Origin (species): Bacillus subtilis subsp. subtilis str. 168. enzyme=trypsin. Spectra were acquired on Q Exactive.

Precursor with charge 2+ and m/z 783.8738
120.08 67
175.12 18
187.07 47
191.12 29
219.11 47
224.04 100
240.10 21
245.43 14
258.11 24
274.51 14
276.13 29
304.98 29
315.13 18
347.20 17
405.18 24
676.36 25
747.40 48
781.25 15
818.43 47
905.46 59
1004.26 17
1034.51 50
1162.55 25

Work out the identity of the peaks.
[(175.12, "y_1 +R"), (347.20, "y_3 +TA"), (676.36, "y_6 +SIE"), (747.40, "y_7 +A"), (818.43, "y_8 +A"), (905.46, "y_9 +S"), (1034.51, "y_10 +E"), (1162.55, "y_11 +Q"), (219.11, "b_2 +FA"), (276.13, "b_3 +G"), (405.18, "b_4 +E"), (191.12, "a_2"), (187.07, "int(GE)"), (315.13, "int(GEQ)"), (120.08, "F immonium")]

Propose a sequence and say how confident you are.
FAGEQESAASIETAR
Confidence: 99%

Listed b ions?
b2, b3 and b4.

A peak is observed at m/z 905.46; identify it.
The ion y_9 accounts for m/z 905.46: the last 9 residues (SAASIETAR), charge 1+.

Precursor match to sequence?
Referenced to the computed m/z of 783.8734, the error is +0.6 ppm.

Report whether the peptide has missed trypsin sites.
None were missed.